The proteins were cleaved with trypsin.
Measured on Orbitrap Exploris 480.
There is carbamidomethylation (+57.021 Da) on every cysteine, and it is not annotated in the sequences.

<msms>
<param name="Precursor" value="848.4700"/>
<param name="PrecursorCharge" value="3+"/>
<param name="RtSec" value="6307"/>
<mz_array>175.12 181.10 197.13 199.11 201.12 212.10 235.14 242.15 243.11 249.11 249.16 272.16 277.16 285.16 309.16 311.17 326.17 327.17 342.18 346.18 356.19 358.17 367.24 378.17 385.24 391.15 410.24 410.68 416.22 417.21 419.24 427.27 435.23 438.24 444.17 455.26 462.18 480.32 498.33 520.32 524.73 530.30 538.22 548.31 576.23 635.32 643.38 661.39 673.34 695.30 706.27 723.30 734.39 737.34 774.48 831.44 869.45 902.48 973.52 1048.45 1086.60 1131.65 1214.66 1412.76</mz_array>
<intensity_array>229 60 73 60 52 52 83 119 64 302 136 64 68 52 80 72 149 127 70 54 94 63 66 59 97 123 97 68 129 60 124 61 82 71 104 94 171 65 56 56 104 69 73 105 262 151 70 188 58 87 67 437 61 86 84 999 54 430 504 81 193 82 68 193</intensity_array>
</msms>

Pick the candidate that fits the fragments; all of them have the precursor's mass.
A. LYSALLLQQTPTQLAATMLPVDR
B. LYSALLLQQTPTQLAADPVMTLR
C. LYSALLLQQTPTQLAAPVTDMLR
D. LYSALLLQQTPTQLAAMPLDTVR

Option C. b and y ions matched to peaks: 14 for A, 14 for B, 17 for C and 14 for D.

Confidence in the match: high
Labelled peaks: 831.44 [y7]; 973.52 [y9]; 902.48 [y8]; 175.12 [y1]; 1412.76 [y13]; 1086.60 [y10]; 661.39 [b6]; 635.32 [y5]; 249.16 [a2]; 416.22 [y7^2]; 327.17 [int(QTP)]; 419.24 [y3]; 242.15 [int(LQ)]; 548.31 [b5]; 385.24 [int(SALL)]; 774.48 [b7]; 1131.65 [b10]; 435.23 [b4]; 309.16 [y5-H2O^2]; 197.13 [int(PV)]; 643.38 [b6-H2O]; 530.30 [b5-H2O]; 1214.66 [y11]; 277.16 [b2]; 272.16 [int(SAL)]; 358.17 [int(QQT)]; 734.39 [y6]; 181.10 [int(TP-H2O)]; 199.11 [int(TP)]; 417.21 [b4-H2O]; 520.32 [a5]; 346.18 [b3-H2O]; 201.12 [int(VT)]